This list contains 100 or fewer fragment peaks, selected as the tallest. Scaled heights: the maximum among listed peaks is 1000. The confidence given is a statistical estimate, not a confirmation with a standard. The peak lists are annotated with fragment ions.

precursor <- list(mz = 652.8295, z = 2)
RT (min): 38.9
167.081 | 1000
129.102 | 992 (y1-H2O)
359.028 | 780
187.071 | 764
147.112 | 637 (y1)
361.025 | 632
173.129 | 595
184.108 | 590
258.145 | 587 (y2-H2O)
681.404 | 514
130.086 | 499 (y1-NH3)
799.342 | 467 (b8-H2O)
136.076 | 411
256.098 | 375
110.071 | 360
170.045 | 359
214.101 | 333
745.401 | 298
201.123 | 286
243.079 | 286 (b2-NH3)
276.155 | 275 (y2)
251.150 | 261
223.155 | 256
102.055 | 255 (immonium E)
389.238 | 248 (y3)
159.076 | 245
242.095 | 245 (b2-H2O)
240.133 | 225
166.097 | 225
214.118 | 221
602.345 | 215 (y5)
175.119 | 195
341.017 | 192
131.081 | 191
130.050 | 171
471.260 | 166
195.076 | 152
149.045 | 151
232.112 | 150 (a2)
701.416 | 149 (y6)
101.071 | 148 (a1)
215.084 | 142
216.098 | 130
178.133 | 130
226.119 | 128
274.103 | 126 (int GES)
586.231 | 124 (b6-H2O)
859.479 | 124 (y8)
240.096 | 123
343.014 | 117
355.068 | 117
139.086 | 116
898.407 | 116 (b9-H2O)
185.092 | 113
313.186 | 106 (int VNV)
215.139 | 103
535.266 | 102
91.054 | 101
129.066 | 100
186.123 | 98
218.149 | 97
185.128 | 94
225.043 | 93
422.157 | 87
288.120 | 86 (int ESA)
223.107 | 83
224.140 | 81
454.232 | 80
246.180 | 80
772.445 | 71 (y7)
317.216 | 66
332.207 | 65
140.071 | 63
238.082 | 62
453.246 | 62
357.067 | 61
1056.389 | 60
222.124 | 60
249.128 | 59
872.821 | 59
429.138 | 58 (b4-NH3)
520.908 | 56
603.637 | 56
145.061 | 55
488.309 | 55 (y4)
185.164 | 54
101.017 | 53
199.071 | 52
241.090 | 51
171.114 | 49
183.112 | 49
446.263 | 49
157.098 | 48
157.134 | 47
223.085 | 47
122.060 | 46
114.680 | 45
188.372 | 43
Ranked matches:
  QMGESAVNVIEK [firm, 99%]
Monoisotopic mass: 1303.6442 Da | Share of listed intensity explained: 31% | Bond coverage: 8 of 11 | From protein: Beta-ketoacyl-[acyl-carrier-protein] synthase III (fabH, A0A0B6AMK1) | Taxon: Priestia megaterium

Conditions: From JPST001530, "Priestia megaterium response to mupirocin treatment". The biological material was derived from Priestia megaterium NBRC 15308 = ATCC 14581. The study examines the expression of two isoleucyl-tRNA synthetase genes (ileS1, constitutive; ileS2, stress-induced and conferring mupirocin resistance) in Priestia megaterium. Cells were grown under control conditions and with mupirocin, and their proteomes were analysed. Recorded for this sample: strain: NBRC 15308 (ATCC 14581). Digestion protease: trypsin. Acquisition instrument: Q Exactive.